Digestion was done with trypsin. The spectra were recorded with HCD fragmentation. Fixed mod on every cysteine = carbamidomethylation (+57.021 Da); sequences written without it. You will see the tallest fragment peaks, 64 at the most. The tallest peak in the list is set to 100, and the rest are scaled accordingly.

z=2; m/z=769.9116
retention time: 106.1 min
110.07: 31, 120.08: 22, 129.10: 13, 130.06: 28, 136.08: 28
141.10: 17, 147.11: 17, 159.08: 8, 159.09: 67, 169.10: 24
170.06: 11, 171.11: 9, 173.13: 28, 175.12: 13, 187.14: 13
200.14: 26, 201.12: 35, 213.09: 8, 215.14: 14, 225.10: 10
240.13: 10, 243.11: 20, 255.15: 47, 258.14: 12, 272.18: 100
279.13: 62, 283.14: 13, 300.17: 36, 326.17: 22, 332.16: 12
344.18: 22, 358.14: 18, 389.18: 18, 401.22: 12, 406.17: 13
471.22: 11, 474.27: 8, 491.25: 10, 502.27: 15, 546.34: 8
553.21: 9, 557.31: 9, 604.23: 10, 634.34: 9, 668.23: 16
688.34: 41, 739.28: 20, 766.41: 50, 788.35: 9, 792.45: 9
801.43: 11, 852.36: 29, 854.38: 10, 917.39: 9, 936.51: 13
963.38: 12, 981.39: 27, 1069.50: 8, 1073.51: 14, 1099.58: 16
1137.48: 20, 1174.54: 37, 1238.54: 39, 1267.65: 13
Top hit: SIAPAYGIPVVLHSD (0.99)
Chemical formula: C71H111N17O21
Precursor error: -3.5 ppm
Matched intensity: 19%
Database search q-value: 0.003
Observed mass: 1537.809 Da
Peptide ends: one end was not made by the enzyme
Stretches of unproven order: S1-I2, P4-A5, G7-I8, P9-V11, H13-D15
Assignments:
110.07: 31 (immonium H), 120.08: 22 (n/a), 129.10: 13 (n/a), 130.06: 28 (n/a), 136.08: 28 (immonium Y)
141.10: 17 (n/a), 147.11: 17 (n/a), 159.08: 8 (n/a), 159.09: 67 (n/a), 169.10: 24 (n/a)
170.06: 11 (n/a), 171.11: 9 (n/a), 173.13: 28 (a2+), 175.12: 13 (n/a), 187.14: 13 (n/a)
200.14: 26 (n/a), 201.12: 35 (b2+), 213.09: 8 (n/a), 215.14: 14 (n/a), 225.10: 10 (n/a)
240.13: 10 (n/a), 243.11: 20 (n/a), 255.15: 47 (n/a), 258.14: 12 (n/a), 272.18: 100 (n/a)
279.13: 62 (n/a), 283.14: 13 (n/a), 300.17: 36 (n/a), 326.17: 22 (n/a), 332.16: 12 (n/a)
344.18: 22 (n/a), 358.14: 18 (y3+), 389.18: 18 (n/a), 401.22: 12 (n/a), 406.17: 13 (n/a)
471.22: 11 (y4+), 474.27: 8 (n/a), 491.25: 10 (n/a), 502.27: 15 (n/a), 546.34: 8 (n/a)
553.21: 9 (n/a), 557.31: 9 (n/a), 604.23: 10 (n/a), 634.34: 9 (y12++), 668.23: 16 (n/a)
688.34: 41 (n/a), 739.28: 20 (n/a), 766.41: 50 (y7+), 788.35: 9 (n/a), 792.45: 9 (n/a)
801.43: 11 (n/a), 852.36: 29 (n/a), 854.38: 10 (n/a), 917.39: 9 (n/a), 936.51: 13 (y9+)
963.38: 12 (n/a), 981.39: 27 (n/a), 1069.50: 8 (n/a), 1073.51: 14 (n/a), 1099.58: 16 (y10+)
1137.48: 20 (n/a), 1174.54: 37 (n/a), 1238.54: 39 (n/a), 1267.65: 13 (y12+)